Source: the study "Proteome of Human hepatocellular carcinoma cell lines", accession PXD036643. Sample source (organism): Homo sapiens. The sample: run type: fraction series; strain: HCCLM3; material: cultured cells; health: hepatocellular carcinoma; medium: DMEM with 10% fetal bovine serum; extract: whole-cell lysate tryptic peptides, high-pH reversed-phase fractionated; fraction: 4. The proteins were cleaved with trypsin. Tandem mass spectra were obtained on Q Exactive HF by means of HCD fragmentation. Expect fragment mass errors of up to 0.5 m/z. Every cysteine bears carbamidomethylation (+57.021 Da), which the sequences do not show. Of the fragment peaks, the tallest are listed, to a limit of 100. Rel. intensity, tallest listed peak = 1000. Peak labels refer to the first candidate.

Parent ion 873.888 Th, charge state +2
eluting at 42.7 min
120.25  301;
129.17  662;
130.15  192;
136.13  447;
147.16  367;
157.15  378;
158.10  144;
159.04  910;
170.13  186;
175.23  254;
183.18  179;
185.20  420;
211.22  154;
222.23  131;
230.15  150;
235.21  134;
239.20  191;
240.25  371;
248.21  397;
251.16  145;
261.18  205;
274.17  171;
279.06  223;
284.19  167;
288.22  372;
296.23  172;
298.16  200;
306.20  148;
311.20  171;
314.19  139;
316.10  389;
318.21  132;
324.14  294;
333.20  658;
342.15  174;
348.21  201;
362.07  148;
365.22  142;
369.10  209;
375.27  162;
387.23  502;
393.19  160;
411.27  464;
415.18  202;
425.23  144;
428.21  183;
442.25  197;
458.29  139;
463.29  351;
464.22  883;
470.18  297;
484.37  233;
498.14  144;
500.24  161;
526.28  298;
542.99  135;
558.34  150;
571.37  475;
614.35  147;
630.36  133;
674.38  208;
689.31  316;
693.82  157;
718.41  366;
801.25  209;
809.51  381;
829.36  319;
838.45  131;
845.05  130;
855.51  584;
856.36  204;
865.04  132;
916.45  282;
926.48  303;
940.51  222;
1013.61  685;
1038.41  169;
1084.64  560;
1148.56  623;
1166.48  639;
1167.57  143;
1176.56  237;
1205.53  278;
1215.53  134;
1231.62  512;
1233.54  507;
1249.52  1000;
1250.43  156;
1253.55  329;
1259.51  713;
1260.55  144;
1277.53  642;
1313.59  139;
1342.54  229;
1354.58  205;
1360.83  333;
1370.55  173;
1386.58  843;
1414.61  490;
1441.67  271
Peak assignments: 147.16 = y1 +K | 333.20 = y2 +W | 470.18 = y3 +H | 571.37 = y4 +T | 1166.48 = y9 | 1253.55 = y10 +S | 1354.58 = y11 +T | 1441.67 = y12 +S | 306.20 = b3 +TGF | 393.19 = b4 +S | 829.36 = b8 | 916.45 = b9 +S | 1176.56 = b11 +PY | 1277.53 = b12 +T | 1414.61 = b13 +H | 129.17 = y1-H2O | 288.22 = b3-H2O | 375.27 = b4-H2O | 1259.51 = b12-H2O | 365.22 = a4 | 865.04 = parent-H2O++ | 120.25 = F immonium | 136.13 = Y immonium | 1167.57 = y9 M+1 | 1260.55 = b12-H2O M+1
ID: TGFSTSPESPYTHWK + a sodium ion in place of a proton (+21.982 Da) (site open) - 0.90
Species: Homo sapiens; Precursor neutral mass: 1745.761 Da